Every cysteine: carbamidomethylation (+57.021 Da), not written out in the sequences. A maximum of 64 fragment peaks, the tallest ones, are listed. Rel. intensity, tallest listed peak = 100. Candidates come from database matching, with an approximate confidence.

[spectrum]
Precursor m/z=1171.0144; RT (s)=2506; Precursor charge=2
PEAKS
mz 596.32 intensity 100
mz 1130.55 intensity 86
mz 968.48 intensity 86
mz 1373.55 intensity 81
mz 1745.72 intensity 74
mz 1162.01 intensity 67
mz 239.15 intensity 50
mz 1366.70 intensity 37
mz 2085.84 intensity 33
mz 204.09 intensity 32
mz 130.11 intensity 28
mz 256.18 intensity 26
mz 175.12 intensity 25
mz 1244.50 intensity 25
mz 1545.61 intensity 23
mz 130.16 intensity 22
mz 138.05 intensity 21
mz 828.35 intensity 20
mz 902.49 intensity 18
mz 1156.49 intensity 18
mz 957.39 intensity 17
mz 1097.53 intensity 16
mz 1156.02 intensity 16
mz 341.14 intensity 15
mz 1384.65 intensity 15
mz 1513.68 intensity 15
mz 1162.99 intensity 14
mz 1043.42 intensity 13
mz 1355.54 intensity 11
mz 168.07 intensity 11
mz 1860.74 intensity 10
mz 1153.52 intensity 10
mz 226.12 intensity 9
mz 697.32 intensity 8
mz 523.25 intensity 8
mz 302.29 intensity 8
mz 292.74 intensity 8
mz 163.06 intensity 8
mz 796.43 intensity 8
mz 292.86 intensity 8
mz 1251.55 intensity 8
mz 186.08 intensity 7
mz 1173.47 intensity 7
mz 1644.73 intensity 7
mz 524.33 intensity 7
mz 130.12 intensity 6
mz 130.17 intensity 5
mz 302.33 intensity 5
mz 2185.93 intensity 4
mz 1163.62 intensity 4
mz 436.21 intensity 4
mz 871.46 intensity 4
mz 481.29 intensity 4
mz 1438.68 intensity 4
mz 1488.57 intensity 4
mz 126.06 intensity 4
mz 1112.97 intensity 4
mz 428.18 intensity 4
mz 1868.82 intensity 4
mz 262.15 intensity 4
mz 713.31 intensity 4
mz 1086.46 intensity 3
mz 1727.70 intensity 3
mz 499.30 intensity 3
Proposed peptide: VRPQDSIGDEASEEMSSSSSSR (confidence 0.99)
Theoretical neutral mass: 2340.0136 Da; From protein: Seminal vesicle secretory protein 4 (Svs4, P18419); Residues: 57-78; Precursor neutral mass: 2340.014 Da; Termini: one end was not made by the enzyme; Order taken from the database: V1-R2, P3-Q4, S6-I7, S12-E13
Ion assignments:
y1: 175.12
internal-PQ: 226.12
b2-17: 239.15
b2: 256.18
y2: 262.15
internal-PQD: 341.14
y4: 436.21
b4: 481.29
y5: 523.25
b5: 596.32
y7: 697.32
b7: 796.43
y8: 828.35
y9: 957.39
b9: 968.48
y20^2+: 1043.42
b10: 1097.53
y21-17^2+: 1112.97
precursor-18^2+: 1162.01
y11: 1173.47
y12: 1244.50
y13-18: 1355.54
y13: 1373.55
b13: 1384.65
y14: 1488.57
b14: 1513.68
y15: 1545.61
b15: 1644.73
y17-18: 1727.70
y17: 1745.72
y18: 1860.74
y20: 2085.84

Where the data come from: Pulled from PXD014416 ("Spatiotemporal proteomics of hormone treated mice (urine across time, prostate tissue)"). Species sampled: Mus musculus. Conditions of this sample: material: prostate; treatment: untreated; time: 8 weeks. Proteins were digested with trypsin. Precursors were fragmented using HCD; instrument: Q Exactive.